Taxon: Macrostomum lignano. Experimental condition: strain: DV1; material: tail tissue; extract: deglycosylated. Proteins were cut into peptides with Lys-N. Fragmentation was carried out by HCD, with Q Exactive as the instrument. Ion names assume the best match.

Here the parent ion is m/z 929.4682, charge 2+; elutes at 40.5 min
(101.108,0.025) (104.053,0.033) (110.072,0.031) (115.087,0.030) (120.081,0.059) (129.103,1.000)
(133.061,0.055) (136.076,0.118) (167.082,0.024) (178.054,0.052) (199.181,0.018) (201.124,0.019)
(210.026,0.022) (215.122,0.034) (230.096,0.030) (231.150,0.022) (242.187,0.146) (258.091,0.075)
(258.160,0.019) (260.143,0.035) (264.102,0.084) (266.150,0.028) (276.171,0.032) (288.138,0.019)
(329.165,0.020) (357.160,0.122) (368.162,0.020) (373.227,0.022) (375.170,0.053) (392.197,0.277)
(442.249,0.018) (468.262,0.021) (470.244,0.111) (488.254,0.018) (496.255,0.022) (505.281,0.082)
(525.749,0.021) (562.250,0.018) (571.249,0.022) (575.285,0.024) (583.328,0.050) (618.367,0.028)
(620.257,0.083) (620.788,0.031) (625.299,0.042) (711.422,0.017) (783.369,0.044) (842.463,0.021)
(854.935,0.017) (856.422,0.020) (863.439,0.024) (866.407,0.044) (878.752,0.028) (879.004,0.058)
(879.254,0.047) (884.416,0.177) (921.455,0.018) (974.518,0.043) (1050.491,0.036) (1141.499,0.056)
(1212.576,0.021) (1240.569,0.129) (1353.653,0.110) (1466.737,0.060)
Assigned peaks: y(1) 133.061; y(2) 264.102; y(3) 392.197; y(4) 505.281; y(5) 618.367; y(8) 974.518; b(2) 276.171; b(4) 496.255; b(5) 625.299; b(7) 783.369; b(8) 884.416; b(10) 1141.499; b(10)^2 571.249; b(11) 1240.569; b(11)^2 620.788; b(12) 1353.653; b(13) 1466.737; b(15)^2 863.439; y(3)-NH3 375.170; y(4)-NH3 488.254; y(15)-H2O^2 856.422; b(2)-H2O 258.160; b(8)-H2O 866.407; b(10)-H2O^2 562.250; b(15)-NH3^2 854.935; a(1) 101.108; a(4) 468.262; a(11) 1212.576; int. PC[Carbamidomethyl]-CO 230.096; int. IK 242.187; int. PC[Carbamidomethyl] 258.091; int. KM 260.143; int. PC[Carbamidomethyl]V 357.160; int. FGY 368.162; int. IKM 373.227; int. PC[Carbamidomethyl]VI 470.244; int. PC[Carbamidomethyl]VII 583.328; int. PC[Carbamidomethyl]VIIK 711.422; M immonium 104.053; F immonium 120.081; Y immonium 136.076
Likeliest peptide: KFGYESATPC[Carbamidomethyl]VIIKMN [99%]
Elemental formula: C83H132N20O24S2; Theoretical neutral mass: 1856.9165 Da; Mass error: +2.9 ppm; Explained intensity: 59%; Cleavages seen: 11 of 15; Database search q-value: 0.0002; Precursor neutral mass: 1856.922 Da; Order not shown by the fragments: K1-F2, G3-Y4, S6-A7, P9-C10